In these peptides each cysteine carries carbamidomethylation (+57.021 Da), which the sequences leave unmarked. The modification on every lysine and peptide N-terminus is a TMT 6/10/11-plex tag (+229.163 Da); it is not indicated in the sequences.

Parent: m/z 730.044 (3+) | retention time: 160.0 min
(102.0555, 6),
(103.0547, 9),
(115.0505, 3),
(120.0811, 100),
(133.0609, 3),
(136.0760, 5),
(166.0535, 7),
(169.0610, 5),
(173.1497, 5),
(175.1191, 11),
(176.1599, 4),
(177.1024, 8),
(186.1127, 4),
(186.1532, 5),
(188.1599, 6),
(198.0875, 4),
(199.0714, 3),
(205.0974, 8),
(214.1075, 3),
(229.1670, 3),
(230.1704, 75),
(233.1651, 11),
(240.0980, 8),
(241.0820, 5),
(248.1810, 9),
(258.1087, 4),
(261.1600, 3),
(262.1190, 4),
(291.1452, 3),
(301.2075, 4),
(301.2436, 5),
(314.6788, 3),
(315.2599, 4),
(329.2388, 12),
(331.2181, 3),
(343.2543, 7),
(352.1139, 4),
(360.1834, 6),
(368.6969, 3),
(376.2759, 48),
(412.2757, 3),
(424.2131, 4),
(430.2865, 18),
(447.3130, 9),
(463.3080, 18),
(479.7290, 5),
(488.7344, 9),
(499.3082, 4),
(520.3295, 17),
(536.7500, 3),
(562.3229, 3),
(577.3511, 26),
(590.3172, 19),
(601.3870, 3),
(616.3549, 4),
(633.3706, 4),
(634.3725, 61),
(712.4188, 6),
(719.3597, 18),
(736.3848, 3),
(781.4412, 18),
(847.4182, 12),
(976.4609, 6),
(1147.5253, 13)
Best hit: VTCEQEGGGFLFGGGSK 0.99
Modified residues: only the fixed ones
Bonds covered: 13 of 16
Neutral mass: 2187.110 Da
Residues whose order the peaks leave open: F10-L11
Fragment annotation: [(120.0811, "Imm-F"), (230.1704, "whole tag"), (634.3725, "y_5+"), (376.2759, "y_1+"), (577.3511, "y_4+"), (590.3172, "b_3+"), (781.4412, "y_6+"), (719.3597, "b_4+"), (430.2865, "b_2+"), (463.3080, "y_2+"), (520.3295, "y_3+"), (1147.5253, "b_9+"), (329.2388, "b_1+"), (847.4182, "b_5+"), (233.1651, "internal FL-CO"), (177.1024, "internal GF-CO"), (240.0980, "internal EQ-H2O"), (205.0974, "internal GF"), (102.0555, "Imm-E"), (976.4609, "b_6+"), (301.2436, "a_1+"), (258.1087, "internal EQ"), (262.1190, "internal GGF"), (115.0505, "internal GG"), (562.3229, "a_3+"), (261.1600, "internal FL"), (412.2757, "b_2-H2O+")]

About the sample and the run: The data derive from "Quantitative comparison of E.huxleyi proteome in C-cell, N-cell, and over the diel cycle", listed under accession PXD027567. Species of origin: Emiliania huxleyi. Digestion: trypsin. The spectra come from Q Exactive HF, and fragmentation was by HCD.